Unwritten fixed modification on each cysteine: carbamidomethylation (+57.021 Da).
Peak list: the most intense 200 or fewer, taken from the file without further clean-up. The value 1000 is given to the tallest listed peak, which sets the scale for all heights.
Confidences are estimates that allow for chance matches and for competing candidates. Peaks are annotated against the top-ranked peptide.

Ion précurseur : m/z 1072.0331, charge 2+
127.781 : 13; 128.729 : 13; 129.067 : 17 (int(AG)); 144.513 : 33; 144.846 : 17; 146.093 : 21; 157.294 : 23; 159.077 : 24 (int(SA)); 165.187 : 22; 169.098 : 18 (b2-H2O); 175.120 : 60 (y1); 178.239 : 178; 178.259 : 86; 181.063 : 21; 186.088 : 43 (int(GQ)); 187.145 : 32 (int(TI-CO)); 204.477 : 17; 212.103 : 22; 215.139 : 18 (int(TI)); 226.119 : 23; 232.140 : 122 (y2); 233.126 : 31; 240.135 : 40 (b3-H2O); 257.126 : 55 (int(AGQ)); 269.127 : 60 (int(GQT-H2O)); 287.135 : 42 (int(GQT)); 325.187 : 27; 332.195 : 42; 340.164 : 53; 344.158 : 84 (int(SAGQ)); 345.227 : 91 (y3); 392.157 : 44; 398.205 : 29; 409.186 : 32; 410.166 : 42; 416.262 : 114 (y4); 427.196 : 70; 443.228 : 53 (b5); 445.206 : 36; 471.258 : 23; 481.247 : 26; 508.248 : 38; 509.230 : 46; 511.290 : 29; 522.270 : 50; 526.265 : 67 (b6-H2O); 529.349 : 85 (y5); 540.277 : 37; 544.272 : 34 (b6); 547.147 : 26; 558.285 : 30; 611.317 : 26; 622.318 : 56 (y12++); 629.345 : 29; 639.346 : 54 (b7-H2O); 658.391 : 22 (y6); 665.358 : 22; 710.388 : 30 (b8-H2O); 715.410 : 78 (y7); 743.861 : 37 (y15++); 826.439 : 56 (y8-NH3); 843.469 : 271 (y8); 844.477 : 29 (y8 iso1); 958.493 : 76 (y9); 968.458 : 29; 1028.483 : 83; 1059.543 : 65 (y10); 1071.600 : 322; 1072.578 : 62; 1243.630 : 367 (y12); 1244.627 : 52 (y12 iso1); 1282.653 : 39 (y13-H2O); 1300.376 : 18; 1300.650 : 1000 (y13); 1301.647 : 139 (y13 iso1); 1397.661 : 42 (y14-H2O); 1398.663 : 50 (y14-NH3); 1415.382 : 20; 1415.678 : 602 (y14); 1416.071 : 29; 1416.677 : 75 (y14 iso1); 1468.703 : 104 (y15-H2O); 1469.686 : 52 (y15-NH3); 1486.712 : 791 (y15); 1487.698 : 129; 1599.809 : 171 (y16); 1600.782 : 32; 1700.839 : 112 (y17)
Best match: VSAGQTIADGPSTDQGELALGR (confidence 99%)
Precursor mass error: -1.7 ppm
Explained intensity: 73%

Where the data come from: The sample is from Moorella thermoacetica ATCC 39073. Sample details: strain: ATCC 39073. Digestion: trypsin. Spectra were recorded on Orbitrap Fusion Lumos using HCD fragmentation.